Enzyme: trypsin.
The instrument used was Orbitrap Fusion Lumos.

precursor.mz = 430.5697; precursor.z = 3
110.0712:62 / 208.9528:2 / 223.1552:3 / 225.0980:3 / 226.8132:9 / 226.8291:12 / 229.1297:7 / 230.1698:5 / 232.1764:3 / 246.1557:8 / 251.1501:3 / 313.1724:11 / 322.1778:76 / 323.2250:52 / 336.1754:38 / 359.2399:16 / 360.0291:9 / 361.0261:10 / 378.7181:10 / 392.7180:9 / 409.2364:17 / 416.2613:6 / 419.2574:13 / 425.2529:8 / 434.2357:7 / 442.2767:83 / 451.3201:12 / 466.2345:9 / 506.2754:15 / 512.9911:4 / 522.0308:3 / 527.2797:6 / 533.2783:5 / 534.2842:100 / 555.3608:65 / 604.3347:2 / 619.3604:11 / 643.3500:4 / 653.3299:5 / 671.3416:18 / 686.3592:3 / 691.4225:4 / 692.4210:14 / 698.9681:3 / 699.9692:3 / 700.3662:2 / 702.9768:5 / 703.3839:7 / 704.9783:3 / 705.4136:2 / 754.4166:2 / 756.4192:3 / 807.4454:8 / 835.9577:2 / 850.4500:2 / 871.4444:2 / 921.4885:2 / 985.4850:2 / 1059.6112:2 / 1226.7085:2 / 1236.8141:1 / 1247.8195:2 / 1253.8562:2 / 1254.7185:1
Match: [TMTpro]-NDHLM[Oxidation]LAR (99%)
PTMs: a TMTpro tag on the N-terminus and oxidation on M5 | Elemental formula: C48[13C]7H93N15[15N]2O16S | Calculated mass: 1288.6882 Da | Error: -0.8 ppm | Matched intensity: 63% | Cleavages seen: 6 of 7 | Measured neutral mass: 1288.687 Da | Order not fixed by the main ion series: A7-R8
Fragment ions: 110.0712 [H immonium] | 223.1552 [internal-HL-CO] | 229.1297 [y2-NH3] | 246.1557 [y2] | 251.1501 [internal-HL] | 336.1754 [b3^2+] | 359.2399 [y3] | 392.7180 [b4^2+] | 409.2364 [p-CH4SO^3+] | 419.2574 [b1] | 442.2767 [y4-CH4SO] | 466.2345 [b5^2+] | 506.2754 [y4] | 534.2842 [b2] | 555.3608 [y5-CH4SO] | 619.3604 [y5] | 643.3500 [a3] | 653.3299 [b3-H2O] | 671.3416 [b3] | 692.4210 [y6-CH4SO] | 756.4192 [y6] | 807.4454 [y7-CH4SO] | 871.4444 [y7]